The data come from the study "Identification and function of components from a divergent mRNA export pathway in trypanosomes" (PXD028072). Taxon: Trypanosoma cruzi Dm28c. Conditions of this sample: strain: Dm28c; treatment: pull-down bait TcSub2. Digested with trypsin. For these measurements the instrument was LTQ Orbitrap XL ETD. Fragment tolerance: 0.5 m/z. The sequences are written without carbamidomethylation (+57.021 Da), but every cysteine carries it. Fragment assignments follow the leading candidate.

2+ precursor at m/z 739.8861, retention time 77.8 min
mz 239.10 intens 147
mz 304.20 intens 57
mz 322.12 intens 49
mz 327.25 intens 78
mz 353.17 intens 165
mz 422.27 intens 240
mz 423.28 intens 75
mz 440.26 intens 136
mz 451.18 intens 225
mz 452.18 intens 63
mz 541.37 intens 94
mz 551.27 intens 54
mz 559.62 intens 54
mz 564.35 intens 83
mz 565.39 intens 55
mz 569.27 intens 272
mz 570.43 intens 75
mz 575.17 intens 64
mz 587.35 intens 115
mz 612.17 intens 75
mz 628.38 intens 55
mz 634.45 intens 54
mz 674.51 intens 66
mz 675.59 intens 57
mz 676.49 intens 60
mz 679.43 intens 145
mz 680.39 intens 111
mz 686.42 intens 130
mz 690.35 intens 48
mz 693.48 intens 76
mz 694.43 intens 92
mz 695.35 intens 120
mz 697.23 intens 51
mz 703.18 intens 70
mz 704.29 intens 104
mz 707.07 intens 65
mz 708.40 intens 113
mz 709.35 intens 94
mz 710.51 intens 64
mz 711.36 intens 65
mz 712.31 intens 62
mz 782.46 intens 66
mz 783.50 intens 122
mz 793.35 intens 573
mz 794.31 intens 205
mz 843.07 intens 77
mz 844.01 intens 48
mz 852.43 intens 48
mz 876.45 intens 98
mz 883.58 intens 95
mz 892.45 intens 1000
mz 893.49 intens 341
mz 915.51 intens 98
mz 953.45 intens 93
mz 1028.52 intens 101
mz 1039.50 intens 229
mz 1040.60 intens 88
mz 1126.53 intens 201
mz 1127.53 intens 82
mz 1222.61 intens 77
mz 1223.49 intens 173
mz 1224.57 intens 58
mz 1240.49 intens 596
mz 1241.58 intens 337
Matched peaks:
239.10	b2
304.20	y2
353.17	b3
422.27	b4-H2O
440.26	b4
451.18	y3
452.18	y3 isotope
564.35	y4
569.27	b5-H2O
570.43	b5-H2O isotope
587.35	b5
679.43	y5
686.42	b6
782.46	b7-H2O
793.35	y6
794.31	y6 isotope
892.45	y7
893.49	y7 isotope
915.51	b8
1028.52	b9
1039.50	y8
1040.60	y8 isotope
1126.53	y9
1127.53	y9 isotope
1222.61	y10-H2O
1223.49	y10-NH3
1224.57	y10-NH3 isotope
1240.49	y10
1241.58	y10 isotope
Peptide: (+26.02)-IVNSFVNDLFER, probability 0.80